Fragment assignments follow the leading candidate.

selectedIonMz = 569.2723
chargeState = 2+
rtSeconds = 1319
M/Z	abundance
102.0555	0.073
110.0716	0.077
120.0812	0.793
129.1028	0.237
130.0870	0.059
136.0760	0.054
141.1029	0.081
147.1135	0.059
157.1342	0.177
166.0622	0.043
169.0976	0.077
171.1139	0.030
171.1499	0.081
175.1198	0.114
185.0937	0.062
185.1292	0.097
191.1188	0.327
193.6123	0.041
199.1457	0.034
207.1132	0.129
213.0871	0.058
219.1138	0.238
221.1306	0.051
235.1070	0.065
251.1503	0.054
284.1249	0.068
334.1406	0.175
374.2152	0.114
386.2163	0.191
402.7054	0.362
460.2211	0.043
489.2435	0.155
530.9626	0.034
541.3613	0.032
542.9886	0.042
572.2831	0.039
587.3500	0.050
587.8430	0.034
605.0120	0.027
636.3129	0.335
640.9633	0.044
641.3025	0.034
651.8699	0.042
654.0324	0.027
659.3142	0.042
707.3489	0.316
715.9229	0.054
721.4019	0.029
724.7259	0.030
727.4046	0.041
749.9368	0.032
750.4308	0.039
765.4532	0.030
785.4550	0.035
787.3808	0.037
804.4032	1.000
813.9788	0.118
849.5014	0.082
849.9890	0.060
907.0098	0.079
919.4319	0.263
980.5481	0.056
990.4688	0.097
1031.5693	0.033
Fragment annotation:
y(1) +R: 175.1198
y(3) +QA: 374.2152
y(4) +D: 489.2435
y(5) +F: 636.3129
y(6) +A: 707.3489
y(7) +P: 804.4032
y(7)^2: 402.7054
y(8) +D: 919.4319
y(8)^2: 460.2211
y(9) +A: 990.4688
b(2) +FA: 219.1138
b(3) +D: 334.1406
y(7)-NH3: 787.3808
a(2): 191.1188
PA-CO internal: 141.1029
PA internal: 169.0976
DP-CO internal: 185.0937
DP internal: 213.0871
ADP internal: 284.1249
imm(F): 120.0812
Putative peptide: FADPAFDQAR 99%
PTMs: none | Monoisotopic mass: 1136.5251 Da | Matched intensity: 63% | Measured neutral mass: 1136.530 Da | Termini: one end was not made by the enzyme | Order not shown by the fragments: Q8-A9

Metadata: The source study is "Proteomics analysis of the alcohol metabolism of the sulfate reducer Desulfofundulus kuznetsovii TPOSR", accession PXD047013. Organism: Desulfofundulus sp. TPOSR. Conditions of this sample: strain: TPOSR (DSM 110707); genome: GCF_011393055.1; material: cells; treatment: lactate (20 mM) as electron donor; time: mid-exponential phase. The protease used was trypsin. MS/MS on Orbitrap Exploris 480, fragmentation by HCD.